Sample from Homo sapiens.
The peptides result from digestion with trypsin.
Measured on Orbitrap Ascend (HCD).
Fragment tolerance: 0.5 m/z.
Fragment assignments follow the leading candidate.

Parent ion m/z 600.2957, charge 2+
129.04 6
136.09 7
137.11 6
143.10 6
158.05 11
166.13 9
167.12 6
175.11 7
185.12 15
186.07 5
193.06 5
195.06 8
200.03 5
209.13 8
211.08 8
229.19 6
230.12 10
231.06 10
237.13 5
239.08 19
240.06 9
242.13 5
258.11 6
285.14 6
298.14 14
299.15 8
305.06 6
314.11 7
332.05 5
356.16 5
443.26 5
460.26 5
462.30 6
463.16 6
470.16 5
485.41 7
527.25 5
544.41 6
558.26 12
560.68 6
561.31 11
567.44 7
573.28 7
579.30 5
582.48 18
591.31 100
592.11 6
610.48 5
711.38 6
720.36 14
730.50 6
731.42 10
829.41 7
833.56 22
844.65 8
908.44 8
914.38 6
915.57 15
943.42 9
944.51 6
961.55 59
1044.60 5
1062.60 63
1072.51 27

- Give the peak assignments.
  185.12 [y1], 211.08 [a2], 239.08 [b2], 314.11 [y2-H2O], 462.30 [b4-H2O], 573.28 [y4-H2O], 720.36 [y5], 833.56 [y6], 943.42 [y7-H2O], 961.55 [y7], 1044.60 [y8-H2O], 1062.60 [y8]

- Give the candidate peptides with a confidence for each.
  HTQLEQMFR[+10.0083]
How sure: confident, 99%
Next best: n/a

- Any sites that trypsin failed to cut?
  Missed sites: 0.

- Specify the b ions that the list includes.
  b2.

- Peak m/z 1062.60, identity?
  The peak at m/z 1062.60 is the ion y8, which here means the last 8 residues (TQLEQMFR), charge 1+.

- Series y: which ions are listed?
  y1, y5, y6, y7 and y8.